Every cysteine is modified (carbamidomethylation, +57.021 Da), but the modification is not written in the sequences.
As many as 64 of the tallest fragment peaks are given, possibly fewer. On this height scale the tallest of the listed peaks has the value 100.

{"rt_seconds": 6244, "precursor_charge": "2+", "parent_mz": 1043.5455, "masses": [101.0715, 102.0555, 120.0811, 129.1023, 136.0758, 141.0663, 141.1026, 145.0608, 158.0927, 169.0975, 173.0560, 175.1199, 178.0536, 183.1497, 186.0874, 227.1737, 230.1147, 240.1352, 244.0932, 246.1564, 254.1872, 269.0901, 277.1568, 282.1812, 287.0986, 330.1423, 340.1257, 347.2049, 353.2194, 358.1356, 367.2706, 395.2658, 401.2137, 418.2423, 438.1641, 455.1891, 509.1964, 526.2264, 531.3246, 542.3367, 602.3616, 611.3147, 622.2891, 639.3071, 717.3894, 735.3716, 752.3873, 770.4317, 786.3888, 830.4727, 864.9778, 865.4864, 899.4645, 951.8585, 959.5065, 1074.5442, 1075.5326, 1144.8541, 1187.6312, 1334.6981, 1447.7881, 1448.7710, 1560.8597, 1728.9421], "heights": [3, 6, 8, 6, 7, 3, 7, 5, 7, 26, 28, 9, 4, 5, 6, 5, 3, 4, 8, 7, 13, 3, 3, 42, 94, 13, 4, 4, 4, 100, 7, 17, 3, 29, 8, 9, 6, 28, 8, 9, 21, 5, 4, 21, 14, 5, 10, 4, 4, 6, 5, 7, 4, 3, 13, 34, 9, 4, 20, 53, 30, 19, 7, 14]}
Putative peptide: (+43.01)-ENAPAIIFIDEIDAIATAR
Match probability: 90%
PTMs: carbamylation on the N-terminus; Elemental formula: C92H148N24O31; Error: +1.1 ppm; Bond coverage: 18 of 18; Observed mass: 2085.076 Da
Ion assignments:
102.0555	immonium E
120.0811	immonium F
141.1026	internal AP-CO
145.0608	a1
158.0927	y1-NH3
169.0975	internal AP
173.0560	b1
175.1199	y1
186.0874	internal NA
227.1737	internal II
240.1352	internal APA
246.1564	y2
269.0901	b2-H2O
282.1812	internal PAI
287.0986	b2
330.1423	a3
340.1257	b3-H2O
347.2049	y3
353.2194	internal APAI
358.1356	b3
395.2658	internal PAII
401.2137	y4-NH3
418.2423	y4
438.1641	b4-NH3
455.1891	b4
509.1964	b5-NH3
526.2264	b5
531.3246	y5
542.3367	internal PAIIF
602.3616	y6
611.3147	a6
622.2891	b6-NH3
639.3071	b6
717.3894	y7
735.3716	b7-NH3
752.3873	b7
830.4727	y8
864.9778	y16++
865.4864	y16++ iso1
899.4645	b8
959.5065	y9
1074.5442	y10
1187.6312	y11
1334.6981	y12
1447.7881	y13
1560.8597	y14
1728.9421	y16

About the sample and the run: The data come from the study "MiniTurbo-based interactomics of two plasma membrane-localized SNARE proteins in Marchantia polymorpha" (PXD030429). The biological source of the sample is Marchantia polymorpha. Enzymatic digestion was performed using trypsin. Tandem mass spectra were obtained on Q Exactive by means of HCD fragmentation.